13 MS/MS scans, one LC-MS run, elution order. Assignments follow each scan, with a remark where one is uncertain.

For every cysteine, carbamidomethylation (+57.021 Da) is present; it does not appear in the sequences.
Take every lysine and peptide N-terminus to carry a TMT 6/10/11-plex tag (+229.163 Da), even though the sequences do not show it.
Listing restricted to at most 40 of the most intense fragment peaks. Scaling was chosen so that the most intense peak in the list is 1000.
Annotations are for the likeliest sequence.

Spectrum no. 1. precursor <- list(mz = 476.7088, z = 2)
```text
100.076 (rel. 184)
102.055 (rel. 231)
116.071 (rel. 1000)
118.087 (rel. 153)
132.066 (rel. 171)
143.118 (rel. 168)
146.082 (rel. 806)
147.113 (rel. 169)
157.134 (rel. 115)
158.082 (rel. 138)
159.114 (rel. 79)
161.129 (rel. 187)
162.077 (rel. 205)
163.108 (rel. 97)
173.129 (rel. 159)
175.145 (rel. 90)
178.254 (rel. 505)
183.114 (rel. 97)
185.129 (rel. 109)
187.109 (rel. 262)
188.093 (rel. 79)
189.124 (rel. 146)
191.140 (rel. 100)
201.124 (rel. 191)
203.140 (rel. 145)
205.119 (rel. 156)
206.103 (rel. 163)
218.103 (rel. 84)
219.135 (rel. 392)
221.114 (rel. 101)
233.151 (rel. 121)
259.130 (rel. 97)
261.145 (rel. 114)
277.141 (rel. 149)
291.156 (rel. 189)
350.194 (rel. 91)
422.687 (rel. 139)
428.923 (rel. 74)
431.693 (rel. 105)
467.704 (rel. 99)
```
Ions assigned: nothing assigned
Putative IDs: unknown
Measured neutral mass: 951.403 Da

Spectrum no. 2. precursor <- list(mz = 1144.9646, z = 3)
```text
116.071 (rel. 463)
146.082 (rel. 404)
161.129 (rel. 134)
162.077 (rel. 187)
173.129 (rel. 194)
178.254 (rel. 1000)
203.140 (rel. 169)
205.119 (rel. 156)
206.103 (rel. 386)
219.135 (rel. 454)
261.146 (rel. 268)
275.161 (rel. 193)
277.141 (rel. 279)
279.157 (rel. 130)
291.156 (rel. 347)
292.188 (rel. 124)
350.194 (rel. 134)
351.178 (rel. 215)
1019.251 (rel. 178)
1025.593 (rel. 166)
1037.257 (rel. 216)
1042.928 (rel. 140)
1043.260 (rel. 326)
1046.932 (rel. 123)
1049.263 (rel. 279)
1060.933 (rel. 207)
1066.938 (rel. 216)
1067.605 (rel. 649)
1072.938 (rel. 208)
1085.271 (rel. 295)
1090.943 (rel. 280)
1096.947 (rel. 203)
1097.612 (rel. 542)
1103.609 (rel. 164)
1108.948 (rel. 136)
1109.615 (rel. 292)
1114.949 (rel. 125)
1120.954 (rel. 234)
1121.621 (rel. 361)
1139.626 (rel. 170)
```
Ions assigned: nothing assigned
Putative IDs: not identified
Measured neutral mass: 3431.872 Da

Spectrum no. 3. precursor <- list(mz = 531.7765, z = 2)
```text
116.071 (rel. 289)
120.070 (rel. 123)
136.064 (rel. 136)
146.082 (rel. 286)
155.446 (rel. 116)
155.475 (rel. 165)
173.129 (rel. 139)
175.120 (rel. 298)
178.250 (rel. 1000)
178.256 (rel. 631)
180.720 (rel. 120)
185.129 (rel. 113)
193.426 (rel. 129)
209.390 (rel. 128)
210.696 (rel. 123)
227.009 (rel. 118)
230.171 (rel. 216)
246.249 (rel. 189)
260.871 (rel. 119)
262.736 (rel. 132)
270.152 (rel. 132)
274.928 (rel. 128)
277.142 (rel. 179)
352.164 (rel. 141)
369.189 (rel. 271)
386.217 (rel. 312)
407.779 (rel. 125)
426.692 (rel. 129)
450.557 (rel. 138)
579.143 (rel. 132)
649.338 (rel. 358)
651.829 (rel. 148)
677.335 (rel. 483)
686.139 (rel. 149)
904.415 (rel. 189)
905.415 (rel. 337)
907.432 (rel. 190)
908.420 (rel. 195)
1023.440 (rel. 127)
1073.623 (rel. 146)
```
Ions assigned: nothing assigned
Putative IDs: no confident match
Measured neutral mass: 1061.538 Da

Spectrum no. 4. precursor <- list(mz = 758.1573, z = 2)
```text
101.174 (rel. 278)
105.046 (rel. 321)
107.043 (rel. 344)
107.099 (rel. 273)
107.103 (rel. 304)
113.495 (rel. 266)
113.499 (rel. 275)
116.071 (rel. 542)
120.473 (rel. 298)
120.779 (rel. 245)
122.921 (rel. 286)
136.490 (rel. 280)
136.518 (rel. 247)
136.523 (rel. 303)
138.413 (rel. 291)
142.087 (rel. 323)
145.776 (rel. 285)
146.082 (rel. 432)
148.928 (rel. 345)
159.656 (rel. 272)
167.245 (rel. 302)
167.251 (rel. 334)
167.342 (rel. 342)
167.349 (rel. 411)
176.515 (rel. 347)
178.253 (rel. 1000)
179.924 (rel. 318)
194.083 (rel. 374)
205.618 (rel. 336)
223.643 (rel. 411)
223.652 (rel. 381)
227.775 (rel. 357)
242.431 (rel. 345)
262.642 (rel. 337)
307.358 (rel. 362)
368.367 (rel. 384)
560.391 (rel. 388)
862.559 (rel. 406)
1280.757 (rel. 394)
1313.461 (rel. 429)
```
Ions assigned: nothing assigned
Putative IDs: unassigned
Measured neutral mass: 1514.300 Da

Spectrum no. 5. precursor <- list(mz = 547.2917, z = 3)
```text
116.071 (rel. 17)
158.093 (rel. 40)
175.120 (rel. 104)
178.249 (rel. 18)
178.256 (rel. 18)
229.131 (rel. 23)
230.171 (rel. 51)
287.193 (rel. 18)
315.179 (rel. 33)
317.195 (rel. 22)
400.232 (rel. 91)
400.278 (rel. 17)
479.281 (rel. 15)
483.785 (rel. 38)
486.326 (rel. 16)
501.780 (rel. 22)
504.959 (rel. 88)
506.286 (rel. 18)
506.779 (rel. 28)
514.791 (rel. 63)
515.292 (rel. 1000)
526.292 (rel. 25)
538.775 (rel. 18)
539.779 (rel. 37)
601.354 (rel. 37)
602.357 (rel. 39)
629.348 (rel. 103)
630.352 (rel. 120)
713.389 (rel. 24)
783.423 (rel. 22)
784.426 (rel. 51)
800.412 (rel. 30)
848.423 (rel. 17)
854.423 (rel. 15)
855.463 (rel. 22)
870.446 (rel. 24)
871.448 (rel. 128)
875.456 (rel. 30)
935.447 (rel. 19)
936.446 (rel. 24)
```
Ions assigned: nothing assigned
Putative IDs: unknown
Measured neutral mass: 1638.853 Da

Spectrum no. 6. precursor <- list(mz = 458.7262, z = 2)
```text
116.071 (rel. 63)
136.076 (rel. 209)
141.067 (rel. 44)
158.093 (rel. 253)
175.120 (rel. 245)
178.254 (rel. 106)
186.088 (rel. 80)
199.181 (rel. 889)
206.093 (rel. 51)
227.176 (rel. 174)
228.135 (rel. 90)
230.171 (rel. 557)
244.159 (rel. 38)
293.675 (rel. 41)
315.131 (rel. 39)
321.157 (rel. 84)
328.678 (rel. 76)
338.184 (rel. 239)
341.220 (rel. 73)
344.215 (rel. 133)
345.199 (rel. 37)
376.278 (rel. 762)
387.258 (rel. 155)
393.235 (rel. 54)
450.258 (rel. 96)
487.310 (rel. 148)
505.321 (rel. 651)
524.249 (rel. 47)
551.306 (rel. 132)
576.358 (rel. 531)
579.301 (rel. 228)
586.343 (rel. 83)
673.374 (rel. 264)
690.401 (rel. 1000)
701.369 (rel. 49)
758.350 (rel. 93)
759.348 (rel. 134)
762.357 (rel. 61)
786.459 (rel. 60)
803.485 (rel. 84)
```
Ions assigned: nothing assigned
Putative IDs: not identified
Measured neutral mass: 915.438 Da

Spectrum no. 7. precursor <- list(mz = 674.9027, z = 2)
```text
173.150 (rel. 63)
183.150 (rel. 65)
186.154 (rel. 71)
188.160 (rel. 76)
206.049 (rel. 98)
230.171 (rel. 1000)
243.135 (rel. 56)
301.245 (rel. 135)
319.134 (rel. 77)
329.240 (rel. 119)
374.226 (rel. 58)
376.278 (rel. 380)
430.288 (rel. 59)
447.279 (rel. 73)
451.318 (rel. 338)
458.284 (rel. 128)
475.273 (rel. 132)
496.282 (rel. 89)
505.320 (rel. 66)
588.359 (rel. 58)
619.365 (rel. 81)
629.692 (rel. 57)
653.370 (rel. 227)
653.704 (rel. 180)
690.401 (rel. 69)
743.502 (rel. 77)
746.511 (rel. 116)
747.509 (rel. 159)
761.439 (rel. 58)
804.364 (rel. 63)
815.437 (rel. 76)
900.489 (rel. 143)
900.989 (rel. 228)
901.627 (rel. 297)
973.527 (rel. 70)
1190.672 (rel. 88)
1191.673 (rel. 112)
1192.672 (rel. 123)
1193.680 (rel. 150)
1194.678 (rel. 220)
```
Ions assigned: nothing assigned
Putative IDs: unassigned
Measured neutral mass: 1347.791 Da

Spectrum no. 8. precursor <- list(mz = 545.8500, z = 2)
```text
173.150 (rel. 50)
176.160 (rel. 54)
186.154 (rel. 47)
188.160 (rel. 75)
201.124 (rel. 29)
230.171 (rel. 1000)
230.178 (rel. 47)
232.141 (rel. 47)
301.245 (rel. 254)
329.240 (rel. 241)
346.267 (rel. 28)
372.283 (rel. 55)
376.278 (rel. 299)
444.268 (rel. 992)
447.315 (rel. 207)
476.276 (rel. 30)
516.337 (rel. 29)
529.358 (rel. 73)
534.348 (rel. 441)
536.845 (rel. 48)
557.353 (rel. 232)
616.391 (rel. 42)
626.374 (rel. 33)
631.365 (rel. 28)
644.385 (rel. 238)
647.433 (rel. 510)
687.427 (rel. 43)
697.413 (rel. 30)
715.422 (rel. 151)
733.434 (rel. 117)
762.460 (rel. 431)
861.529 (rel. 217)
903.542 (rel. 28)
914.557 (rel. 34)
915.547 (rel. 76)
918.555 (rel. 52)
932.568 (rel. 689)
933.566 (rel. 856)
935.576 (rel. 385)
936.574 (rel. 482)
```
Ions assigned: nothing assigned
Putative IDs: none found
Measured neutral mass: 1089.685 Da

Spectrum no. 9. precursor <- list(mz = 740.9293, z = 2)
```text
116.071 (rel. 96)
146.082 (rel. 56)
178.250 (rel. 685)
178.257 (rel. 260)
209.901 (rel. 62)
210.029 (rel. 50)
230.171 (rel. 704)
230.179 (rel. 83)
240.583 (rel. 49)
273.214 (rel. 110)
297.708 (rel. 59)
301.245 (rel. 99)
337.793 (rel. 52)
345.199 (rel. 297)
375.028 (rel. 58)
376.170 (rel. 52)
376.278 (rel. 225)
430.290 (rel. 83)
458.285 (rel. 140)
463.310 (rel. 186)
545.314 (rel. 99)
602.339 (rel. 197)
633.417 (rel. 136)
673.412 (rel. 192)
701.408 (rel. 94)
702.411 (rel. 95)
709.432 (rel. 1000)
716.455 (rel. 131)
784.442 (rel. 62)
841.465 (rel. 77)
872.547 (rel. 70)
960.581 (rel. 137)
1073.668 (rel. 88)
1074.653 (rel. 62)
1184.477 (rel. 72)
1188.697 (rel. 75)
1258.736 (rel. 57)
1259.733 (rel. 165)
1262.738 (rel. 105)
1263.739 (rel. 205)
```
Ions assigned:
* 230.171 = cleaved tag
* 345.199 = b1
* 376.278 = y1
* 602.339 = b4
* 673.412 = a5
* 463.310 = y2
* 458.285 = b2
* 633.417 = y4
* 716.455 = y5-CH4SO
* 545.314 = b3
* 701.408 = b5
* 430.290 = a2
* 841.465 = b7-CH4SO
* 872.547 = y7-CH4SO
* 784.442 = b6-CH4SO
Putative IDs:
1) DISGVM[Oxidation]GISK (confident)
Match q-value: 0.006 | Measured neutral mass: 1479.844 Da

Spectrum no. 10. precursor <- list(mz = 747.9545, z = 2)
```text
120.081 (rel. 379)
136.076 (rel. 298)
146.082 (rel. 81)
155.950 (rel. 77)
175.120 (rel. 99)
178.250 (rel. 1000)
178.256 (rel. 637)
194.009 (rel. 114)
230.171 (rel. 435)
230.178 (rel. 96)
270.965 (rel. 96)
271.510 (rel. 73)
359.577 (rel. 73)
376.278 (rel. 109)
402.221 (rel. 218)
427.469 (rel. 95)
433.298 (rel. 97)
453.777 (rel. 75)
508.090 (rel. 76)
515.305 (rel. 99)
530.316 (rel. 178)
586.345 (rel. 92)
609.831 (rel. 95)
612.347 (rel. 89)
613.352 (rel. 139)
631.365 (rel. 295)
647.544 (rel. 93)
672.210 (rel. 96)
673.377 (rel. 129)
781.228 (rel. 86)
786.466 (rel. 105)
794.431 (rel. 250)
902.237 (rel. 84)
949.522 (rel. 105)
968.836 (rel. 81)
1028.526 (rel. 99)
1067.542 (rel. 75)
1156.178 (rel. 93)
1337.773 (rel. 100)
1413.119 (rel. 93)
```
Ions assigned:
* 230.171 = cleaved tag
* 136.076 = immonium Y
* 402.221 = b2
* 673.377 = b5
* 376.278 = y1
* 786.466 = b6
* 949.522 = b7
* 515.305 = b3
* 433.298 = y2
* 586.345 = b4
Putative IDs:
1) GDIASIYIGK (probable)
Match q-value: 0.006 | Measured neutral mass: 1493.894 Da

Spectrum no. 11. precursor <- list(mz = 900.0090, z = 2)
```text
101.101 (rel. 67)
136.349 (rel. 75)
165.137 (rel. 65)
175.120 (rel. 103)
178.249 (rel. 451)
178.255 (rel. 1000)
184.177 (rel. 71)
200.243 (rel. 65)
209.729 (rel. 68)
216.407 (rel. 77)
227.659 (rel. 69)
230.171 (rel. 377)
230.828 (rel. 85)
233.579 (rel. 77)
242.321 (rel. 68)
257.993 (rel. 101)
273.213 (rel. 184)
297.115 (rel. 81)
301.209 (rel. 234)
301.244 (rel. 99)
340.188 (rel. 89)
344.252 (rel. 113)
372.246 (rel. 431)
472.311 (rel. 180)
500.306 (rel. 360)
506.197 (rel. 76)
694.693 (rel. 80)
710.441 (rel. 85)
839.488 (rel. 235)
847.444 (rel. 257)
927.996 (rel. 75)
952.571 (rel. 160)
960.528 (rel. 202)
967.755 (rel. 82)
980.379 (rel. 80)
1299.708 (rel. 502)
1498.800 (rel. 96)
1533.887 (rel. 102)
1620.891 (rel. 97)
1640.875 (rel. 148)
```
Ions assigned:
* 1299.708 = y12
* 372.246 = b2
* 230.171 = cleaved tag
* 500.306 = b3
* 847.444 = y8
* 839.488 = b6
* 301.209 = b1
* 960.528 = y9
* 273.213 = a1
* 472.311 = a3
* 952.571 = b7
* 344.252 = a2
* 175.120 = y1
* 1498.800 = y14
* 340.188 = PLE internal
* 710.441 = b5
Putative IDs:
1) AAQPLELPNAGSVFR (probable)
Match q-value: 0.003 | Measured neutral mass: 1798.003 Da

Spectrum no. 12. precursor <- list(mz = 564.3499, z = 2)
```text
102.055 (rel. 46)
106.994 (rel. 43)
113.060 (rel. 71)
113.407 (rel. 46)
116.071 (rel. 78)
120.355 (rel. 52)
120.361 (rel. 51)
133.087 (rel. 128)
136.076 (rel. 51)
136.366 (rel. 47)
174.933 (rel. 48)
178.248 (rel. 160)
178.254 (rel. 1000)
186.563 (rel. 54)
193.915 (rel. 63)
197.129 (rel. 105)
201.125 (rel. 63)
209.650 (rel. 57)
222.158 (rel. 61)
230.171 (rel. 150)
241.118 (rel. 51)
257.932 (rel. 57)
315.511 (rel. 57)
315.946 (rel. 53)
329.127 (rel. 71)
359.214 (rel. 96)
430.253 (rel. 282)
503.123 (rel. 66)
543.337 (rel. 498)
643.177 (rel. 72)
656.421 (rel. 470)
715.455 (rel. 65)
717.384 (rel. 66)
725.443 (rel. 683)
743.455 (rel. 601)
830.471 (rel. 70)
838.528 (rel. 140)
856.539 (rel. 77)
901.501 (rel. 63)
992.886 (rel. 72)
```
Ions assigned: nothing assigned
Putative IDs: none found
Measured neutral mass: 1126.685 Da

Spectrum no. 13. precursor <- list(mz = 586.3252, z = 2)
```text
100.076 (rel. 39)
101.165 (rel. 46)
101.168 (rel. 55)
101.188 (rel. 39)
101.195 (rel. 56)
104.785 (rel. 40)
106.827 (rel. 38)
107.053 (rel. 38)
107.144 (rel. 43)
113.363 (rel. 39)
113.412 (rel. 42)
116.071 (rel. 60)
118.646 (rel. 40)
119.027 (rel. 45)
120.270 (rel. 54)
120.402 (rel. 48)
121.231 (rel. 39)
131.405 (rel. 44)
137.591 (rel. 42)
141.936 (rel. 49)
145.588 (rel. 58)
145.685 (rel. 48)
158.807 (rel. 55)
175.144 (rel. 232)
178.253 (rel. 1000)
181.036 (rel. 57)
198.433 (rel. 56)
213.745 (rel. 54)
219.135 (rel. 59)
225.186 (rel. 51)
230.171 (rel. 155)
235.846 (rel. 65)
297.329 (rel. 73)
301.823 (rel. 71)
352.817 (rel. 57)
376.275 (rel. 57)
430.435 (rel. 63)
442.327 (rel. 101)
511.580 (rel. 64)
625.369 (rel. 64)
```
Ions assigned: nothing assigned
Putative IDs: no reliable match
Measured neutral mass: 1170.636 Da

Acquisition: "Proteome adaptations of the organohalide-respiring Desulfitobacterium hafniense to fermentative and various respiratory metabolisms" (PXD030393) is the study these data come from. The sample was taken from Desulfitobacterium hafniense DCB-2. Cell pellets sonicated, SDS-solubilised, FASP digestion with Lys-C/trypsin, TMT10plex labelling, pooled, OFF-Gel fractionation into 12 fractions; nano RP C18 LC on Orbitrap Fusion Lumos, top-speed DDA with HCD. Sample conditions: strain: DCB-2; material: cells; extract: OFF-Gel peptide fraction; fraction: 06. Cleaved with trypsin. Acquired on Orbitrap Fusion Lumos with HCD.